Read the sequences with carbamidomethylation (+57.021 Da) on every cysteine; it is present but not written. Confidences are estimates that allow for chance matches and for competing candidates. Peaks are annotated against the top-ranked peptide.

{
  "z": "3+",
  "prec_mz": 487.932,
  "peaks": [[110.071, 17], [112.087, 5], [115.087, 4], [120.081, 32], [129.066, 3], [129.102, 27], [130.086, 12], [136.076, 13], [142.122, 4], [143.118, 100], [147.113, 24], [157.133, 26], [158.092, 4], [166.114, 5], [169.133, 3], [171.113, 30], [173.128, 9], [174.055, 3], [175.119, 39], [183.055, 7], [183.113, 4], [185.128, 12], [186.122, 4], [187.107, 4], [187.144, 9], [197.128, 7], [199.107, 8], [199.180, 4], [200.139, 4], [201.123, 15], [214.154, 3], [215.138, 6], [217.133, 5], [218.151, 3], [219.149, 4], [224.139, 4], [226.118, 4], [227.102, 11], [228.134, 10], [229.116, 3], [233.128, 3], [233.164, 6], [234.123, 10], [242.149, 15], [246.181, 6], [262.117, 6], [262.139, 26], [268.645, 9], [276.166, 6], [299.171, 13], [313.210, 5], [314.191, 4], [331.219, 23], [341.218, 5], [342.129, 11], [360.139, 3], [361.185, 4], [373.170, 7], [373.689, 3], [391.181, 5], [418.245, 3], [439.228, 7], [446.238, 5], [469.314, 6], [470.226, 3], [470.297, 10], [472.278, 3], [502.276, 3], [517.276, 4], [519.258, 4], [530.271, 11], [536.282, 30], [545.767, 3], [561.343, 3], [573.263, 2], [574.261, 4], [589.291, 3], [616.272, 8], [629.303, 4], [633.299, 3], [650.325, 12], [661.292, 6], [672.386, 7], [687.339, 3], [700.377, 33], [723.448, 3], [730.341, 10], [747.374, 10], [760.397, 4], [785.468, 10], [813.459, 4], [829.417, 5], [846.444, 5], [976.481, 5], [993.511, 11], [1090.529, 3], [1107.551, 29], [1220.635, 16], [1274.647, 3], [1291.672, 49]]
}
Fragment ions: 175.119 y1 +R | 331.219 y2 +R | 166.114 y2^2 | 747.374 y6 | 846.444 y7 +V | 993.511 y8 +F | 1107.551 y9 +N | 1220.635 y10 +I | 1291.672 y11 +A | 171.113 b2 +GI | 242.149 b3 +A | 158.092 y1-17 | 313.210 y2-18 | 314.191 y2-17 | 629.303 y5-17 | 730.341 y6-17 | 829.417 y7-17 | 976.481 y8-17 | 1090.529 y9-17 | 545.767 y9-17^2 | 1274.647 y11-17 | 224.139 b3-18 | 143.118 a2 | 214.154 a3 | 157.133 int(IA-28) | 173.128 int(VT-28) | 183.113 int(VT-18) | 185.128 int(IA) | 200.139 int(IN-28) | 201.123 int(VT) | 228.134 int(IN) | 234.123 int(NF-28) | 262.117 int(NF) | 299.171 int(AIN) | 361.185 int(NFV) | 446.238 int(AINF) | 112.087 R-17 immonium | 120.081 F immonium
Peptide: GIAINFVTEADRR - confident, 99%
Modifications: none | Calculated monoisotopic mass: 1460.7736 Da | Matched intensity: 54% | Bonds covered: 8 of 12 | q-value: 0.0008 | Residues whose order the peaks leave open: G1-I2, T8-D11

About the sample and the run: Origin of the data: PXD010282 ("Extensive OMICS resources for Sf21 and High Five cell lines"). The study covers Spodoptera frugiperda and Trichoplusia ni. Digest: trypsin. Where isotope peaks gave a fragment's charge, it was converted to its singly charged m/z.